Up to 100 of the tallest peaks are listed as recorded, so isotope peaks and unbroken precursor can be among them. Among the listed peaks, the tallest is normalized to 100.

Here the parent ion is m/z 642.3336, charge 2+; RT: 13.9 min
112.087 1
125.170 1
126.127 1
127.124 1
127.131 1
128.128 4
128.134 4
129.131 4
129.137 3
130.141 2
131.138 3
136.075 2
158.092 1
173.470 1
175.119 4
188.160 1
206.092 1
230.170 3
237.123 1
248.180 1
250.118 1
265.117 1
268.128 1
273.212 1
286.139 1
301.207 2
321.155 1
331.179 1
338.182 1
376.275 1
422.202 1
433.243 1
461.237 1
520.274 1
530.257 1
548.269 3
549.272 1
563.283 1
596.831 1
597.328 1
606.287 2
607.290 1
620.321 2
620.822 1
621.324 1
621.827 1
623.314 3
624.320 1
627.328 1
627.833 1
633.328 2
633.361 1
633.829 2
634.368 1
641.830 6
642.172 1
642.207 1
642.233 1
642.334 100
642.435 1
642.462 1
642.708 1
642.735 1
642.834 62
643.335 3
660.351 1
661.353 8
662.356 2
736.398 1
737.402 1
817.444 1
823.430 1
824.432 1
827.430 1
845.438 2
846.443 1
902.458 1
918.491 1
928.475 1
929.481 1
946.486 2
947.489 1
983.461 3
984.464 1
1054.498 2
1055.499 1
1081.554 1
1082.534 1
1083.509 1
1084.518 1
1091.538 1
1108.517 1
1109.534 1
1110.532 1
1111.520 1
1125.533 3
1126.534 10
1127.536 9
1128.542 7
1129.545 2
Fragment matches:
642.334 → prec++
661.353 → b_4+
128.128 → tag reporter
128.134 → tag reporter
129.131 → tag reporter
175.119 → y_1+
548.269 → b_3+
230.170 → cleaved tag
983.461 → y_8+
129.137 → tag reporter
131.138 → tag reporter
623.314 → y_5+
130.141 → tag reporter
946.486 → b_7+
606.287 → y_5-NH3+
662.356 → b_4+ M+1
301.207 → b_1+
633.829 → prec-H2O++ M+1
136.075 → imm(Y)
633.328 → prec-H2O++
845.438 → b_6+
823.430 → y_7+
984.464 → y_8+ M+1
928.475 → b_7-H2O+
321.155 → y_2-NH3+
461.237 → b_2+
633.361 → a_4+
273.212 → a_1+
736.398 → y_6+
947.489 → b_7+ M+1
624.320 → y_5+ M+1
158.092 → y_1-NH3+
127.131 → tag reporter
268.128 → PST-H2O internal
338.182 → y_2+
918.491 → a_7+
422.202 → y_3-NH3+
846.443 → b_6+ M+1
127.124 → tag reporter
824.432 → y_7+ M+1
520.274 → a_3+
827.430 → b_6-H2O+
634.368 → a_4+ M+1
607.290 → y_5-NH3+ M+1
126.127 → tag reporter
237.123 → TY-CO internal
549.272 → b_3+ M+1
929.481 → b_7-H2O+ M+1
433.243 → a_2+
530.257 → b_3-H2O+
1091.538 → b_8-H2O+
112.087 → imm(R-NH3)
737.402 → y_6+ M+1
265.117 → TY internal
817.444 → a_6+
286.139 → PST internal
Proposed peptide: (+229.16)-AC(+57.02)SLPSTYR, probability 99%
Modified residues: a TMT 6/10/11-plex tag on the N-terminus and carbamidomethylation on C2
Mass error: -1.3 ppm
Matched intensity: 60%
Neutral mass: 1282.653 Da
Order taken from the database: P5-S6

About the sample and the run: The sample comes from Thermochaetoides thermophila. The sample: strain: CGMCC 3.17990; material: mycelium; medium: CCM medium; time: 3 days growth; temperature: 30, 50 and 55 °C mixed in one TMT set; fraction: 17. For digestion, trypsin was used. The peptide ions were fragmented by HCD; the mass spectrometer was Q Exactive Plus.